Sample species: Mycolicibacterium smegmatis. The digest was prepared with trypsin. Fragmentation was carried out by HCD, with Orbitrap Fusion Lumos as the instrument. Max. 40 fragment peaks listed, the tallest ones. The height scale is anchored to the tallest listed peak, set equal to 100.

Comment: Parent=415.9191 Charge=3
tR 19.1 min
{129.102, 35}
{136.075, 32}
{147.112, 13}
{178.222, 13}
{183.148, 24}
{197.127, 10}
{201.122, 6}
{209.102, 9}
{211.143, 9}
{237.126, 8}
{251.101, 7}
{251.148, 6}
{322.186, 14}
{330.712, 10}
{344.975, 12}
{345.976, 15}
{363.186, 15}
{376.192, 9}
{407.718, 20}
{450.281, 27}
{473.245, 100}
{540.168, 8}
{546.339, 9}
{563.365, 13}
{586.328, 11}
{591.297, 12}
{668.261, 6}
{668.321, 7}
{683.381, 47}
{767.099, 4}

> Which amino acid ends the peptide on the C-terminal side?
Arginine, i.e. R.

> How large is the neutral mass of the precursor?
The value is 1244.735 Da, the product of (m/z − 1.00728) and 3.

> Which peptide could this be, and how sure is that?
KLAHLPLPNSR, probability 0.99

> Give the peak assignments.
| m/z | ion |
|---|---|
| 376.192 | y3+ |
| 473.245 | y4+ |
| 237.126 | y4++ |
| 586.328 | y5+ |
| 683.381 | y6+ |
| 450.281 | b4+ |
| 563.365 | b5+ |
| 330.712 | b6++ |
| 546.339 | b5-NH3+ |
| 183.148 | LP-CO internal |
| 209.102 | AH internal |
| 211.143 | LP internal |
| 251.148 | HL internal |
| 322.186 | LAH internal |